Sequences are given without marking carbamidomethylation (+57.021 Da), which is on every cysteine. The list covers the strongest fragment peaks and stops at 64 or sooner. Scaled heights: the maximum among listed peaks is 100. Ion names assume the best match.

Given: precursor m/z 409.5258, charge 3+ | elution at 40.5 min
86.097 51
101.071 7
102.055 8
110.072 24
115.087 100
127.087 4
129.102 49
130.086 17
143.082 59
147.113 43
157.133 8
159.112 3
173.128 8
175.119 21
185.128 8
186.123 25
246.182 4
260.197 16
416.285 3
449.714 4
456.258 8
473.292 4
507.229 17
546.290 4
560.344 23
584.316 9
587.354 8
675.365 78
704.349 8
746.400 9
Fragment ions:
86.10	L/I immonium
102.06	E immonium
110.07	H immonium
129.10	y1-18
130.09	y1-17
147.11	y1
186.12	a2
260.20	y2
449.71	y8^2+
507.23	y9^2+
704.35	y6
Best hit: NVDGHDAEEIK, 99%
Molecular formula: C50H79N15O21; Calculated monoisotopic mass: 1225.5575 Da; Mass error: -1.6 ppm; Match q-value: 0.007; Species: Pseudomonas putida; Precursor neutral mass: 1225.556 Da; Residues the ladder does not order: N1-V2, G4-H5, D6-E9

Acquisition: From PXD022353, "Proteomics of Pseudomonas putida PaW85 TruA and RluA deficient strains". Taxonomy: Pseudomonas putida KT2440. Sample conditions: strain: PaW85 (KT2440 isogenic); material: whole cells; genotype: wild type; medium: M9 glucose + casamino acids; time: mid-log phase. Enzyme: trypsin. Acquisition instrument: LTQ Orbitrap XL.